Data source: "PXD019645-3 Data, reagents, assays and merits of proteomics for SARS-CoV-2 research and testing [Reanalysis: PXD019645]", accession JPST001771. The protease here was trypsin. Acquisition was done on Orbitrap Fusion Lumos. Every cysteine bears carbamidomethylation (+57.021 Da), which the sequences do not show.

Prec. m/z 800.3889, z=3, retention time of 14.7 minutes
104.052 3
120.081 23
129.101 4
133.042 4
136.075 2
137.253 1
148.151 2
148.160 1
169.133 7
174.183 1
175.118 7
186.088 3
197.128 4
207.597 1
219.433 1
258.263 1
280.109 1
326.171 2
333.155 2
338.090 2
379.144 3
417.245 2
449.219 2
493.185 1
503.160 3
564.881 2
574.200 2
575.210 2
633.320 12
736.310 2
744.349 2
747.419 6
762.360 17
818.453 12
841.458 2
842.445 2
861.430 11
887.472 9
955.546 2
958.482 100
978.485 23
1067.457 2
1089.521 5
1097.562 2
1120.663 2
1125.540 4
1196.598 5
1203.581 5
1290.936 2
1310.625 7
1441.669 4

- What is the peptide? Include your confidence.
  KGPFFGLACFANMPVESELER (confidence 0.99)

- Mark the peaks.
    104.052 imm(M)
  120.081 imm(F)
  133.042 imm(C(cam))
  169.133 internal PV-CO
  175.118 y1
  186.088 internal AN
  197.128 internal PV
  326.171 internal PVE
  333.155 internal FAN
  379.144 internal ACF
  417.245 y3
  449.219 internal GPFF
  493.185 internal CFAN
  633.320 y5
  744.349 y6-H2O
  747.419 b7
  762.360 y6
  818.453 b8
  861.430 y7
  958.482 y8
  978.485 b9
  1089.521 y9
  1097.562 a10
  1125.540 b10
  1196.598 b11
  1310.625 b12
  1441.669 b13